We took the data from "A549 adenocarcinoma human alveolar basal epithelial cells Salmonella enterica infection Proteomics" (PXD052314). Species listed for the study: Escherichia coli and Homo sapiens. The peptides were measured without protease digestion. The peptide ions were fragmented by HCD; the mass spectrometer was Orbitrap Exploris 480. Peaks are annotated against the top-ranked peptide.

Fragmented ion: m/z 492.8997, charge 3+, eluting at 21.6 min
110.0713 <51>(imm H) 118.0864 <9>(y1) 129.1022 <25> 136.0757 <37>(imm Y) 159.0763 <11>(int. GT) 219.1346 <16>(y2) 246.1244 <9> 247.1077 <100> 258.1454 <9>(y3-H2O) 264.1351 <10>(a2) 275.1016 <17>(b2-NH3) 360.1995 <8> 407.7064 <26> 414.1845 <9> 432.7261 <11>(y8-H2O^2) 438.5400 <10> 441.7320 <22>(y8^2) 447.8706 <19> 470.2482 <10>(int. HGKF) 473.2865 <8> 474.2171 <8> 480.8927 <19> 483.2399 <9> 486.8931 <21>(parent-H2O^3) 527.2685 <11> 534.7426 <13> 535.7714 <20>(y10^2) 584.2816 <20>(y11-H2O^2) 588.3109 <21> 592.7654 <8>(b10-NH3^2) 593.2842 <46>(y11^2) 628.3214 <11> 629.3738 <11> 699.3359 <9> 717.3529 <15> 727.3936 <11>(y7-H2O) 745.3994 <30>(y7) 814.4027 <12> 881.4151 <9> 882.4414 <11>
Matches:
#1 QYDSTHGKFHGTV, probability 0.99
Mods: none; Formula: C65H93N19O21; Calculated mass: 1475.6793 Da; Error: -1.4 ppm; Backbone bonds with an ion: 6 of 12; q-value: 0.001; Protein match: Glyceraldehyde-3-phosphate dehydrogenase (GAPDH, P04406); Location: 48-60; Order taken from the database: Q1-Y2, S4-T5, G7-G11